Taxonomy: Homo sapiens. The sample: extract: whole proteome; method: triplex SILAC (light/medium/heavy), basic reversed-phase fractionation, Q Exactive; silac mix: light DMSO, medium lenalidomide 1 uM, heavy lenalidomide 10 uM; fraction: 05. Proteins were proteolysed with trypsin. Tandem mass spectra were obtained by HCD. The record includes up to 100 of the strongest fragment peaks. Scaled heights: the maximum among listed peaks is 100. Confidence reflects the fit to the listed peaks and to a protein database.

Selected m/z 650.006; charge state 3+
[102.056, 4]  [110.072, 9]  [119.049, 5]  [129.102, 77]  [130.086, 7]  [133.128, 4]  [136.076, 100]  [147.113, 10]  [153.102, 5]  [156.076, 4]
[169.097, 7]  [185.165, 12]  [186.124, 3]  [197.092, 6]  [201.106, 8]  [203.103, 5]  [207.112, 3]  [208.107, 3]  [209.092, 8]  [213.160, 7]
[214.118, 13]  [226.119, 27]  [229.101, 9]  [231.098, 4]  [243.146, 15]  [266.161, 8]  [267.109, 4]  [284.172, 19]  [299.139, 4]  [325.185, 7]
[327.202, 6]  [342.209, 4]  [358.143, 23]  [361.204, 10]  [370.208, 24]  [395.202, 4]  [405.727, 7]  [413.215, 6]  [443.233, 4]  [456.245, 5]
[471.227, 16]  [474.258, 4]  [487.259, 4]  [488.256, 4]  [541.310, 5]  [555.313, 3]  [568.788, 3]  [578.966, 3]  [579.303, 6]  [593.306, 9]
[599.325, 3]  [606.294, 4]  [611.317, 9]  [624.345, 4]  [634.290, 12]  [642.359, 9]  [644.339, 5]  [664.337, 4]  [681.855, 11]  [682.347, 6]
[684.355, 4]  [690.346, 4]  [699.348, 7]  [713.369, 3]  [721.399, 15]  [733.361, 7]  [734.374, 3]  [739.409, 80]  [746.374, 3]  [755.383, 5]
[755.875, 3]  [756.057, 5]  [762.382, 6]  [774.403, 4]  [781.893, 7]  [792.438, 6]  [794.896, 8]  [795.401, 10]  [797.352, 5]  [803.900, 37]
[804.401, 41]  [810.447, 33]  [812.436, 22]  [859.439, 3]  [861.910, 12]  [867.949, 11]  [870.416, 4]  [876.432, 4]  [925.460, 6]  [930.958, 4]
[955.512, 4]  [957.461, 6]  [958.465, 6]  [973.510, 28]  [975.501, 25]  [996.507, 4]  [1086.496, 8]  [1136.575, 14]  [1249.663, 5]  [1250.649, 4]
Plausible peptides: {"VNKPMELYYAPTKEHK": "almost certain"}
Mods: none; Molecular formula: C89H138N22O25S; Calculated mass: 1946.9924 Da; Matched intensity: 77%; Protein: E3 ubiquitin-protein ligase RING2 (RNF2, Q99496); Protein positions: 321-336; Protein's organism: Homo sapiens; Order not shown by the fragments: V1-N2, P4-E6
Matched peaks: 102.056 imm. E | 110.072 imm. H | 129.102 y(1)-H2O | 130.086 y(1)-NH3 | 136.076 imm. Y | 147.113 y(1) | 169.097 internal AP | 186.124 a(2) | 197.092 b(2)-NH3 | 201.106 internal PM-CO | 207.112 y(3)^2+ | 214.118 b(2) | 229.101 internal PM | 243.146 internal NK | 266.161 y(2)-H2O | 267.109 internal EH | 284.172 y(2) | 325.185 b(3)-NH3 | 327.202 internal PTK | 358.143 internal PME | 361.204 y(6)-H2O^2+ | 370.208 y(6)^2+ | 395.202 y(3)-H2O | 405.727 y(7)^2+ | 413.215 y(3) | 456.245 internal PTKE | 471.227 internal PMEL | 487.259 y(8)^2+ | 488.256 b(8)^2+ | 541.310 y(4) | 568.788 y(9)^2+ | 578.966 y(14)^3+ | 579.303 y(14)^3+ 13C | 593.306 internal PTKEH | 624.345 y(5)-H2O | 634.290 internal PMELY | 642.359 y(5) | 699.348 b(6) | 721.399 y(6)-H2O | 739.409 y(6) | 746.374 y(12)-H2O^2+ | 792.438 y(7)-H2O | 794.896 y(13)-H2O^2+ | 795.401 b(7)-NH3 | 797.352 internal PMELYY | 803.900 y(13)^2+ | 804.401 y(13)^2+ 13C | 810.447 y(7) | 812.436 b(7) | 859.439 y(14)-NH3^2+ | 867.949 y(14)^2+ | 958.465 b(8)-NH3 | 973.510 y(8) | 975.501 b(8) | 1136.575 y(9) | 1249.663 y(10)